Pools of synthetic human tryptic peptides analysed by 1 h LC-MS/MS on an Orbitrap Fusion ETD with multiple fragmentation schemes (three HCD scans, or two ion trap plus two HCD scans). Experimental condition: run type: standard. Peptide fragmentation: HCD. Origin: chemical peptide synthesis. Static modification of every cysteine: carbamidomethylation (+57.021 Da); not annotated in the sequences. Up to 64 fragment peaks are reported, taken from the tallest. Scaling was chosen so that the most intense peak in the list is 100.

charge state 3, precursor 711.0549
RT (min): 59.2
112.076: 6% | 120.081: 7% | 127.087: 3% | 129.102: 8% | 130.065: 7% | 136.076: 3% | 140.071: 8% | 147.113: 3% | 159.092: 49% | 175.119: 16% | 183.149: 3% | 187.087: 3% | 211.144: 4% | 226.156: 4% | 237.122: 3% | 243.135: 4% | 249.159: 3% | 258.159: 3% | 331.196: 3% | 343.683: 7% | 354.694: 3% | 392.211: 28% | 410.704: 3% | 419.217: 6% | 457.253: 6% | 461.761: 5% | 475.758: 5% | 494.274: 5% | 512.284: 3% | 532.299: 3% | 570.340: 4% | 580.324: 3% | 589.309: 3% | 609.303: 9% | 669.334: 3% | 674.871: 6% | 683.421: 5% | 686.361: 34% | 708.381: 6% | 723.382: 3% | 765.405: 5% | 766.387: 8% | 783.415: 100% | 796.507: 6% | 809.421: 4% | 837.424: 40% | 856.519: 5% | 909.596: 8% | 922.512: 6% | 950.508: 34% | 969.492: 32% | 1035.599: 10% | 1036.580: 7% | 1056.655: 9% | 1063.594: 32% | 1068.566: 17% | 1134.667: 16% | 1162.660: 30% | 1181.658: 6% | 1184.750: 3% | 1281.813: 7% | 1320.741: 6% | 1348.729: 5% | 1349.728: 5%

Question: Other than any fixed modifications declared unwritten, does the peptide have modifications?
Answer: Negative.

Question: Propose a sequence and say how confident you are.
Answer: FRYLQEIIVWPPLWDR
Certainty: very high

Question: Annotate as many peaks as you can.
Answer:
- 783.415: y6
- 159.092: immonium W
- 837.424: b6
- 686.361: y5
- 950.508: b7
- 1063.594: b8
- 969.492: y7
- 1162.660: b9
- 392.211: y6^2+
- 1068.566: y8
- 1134.667: a9
- 175.119: y1
- 1035.599: a8
- 609.303: int PPLWD
- 766.387: y6-17
- 120.081: immonium F
- 343.683: y5^2+
- 708.381: b5
- 1320.741: a10
- 674.871: b10^2+
- 922.512: a7
- 419.217: b6^2+
- 1349.728: b10 13C
- 475.758: b7^2+
- 1348.729: b10
- 494.274: int WPPL
- 765.405: y6-18
- 243.135: int EI
- 211.144: int PL
- 183.149: int PL-28
- 589.309: y4
- 532.299: b8^2+
- 669.334: y5-17
- 580.324: b4
- 136.076: immonium Y
- 410.704: b6-17^2+
- 354.694: b5^2+

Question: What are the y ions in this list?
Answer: y1, y4, y5, y6, y7 and y8.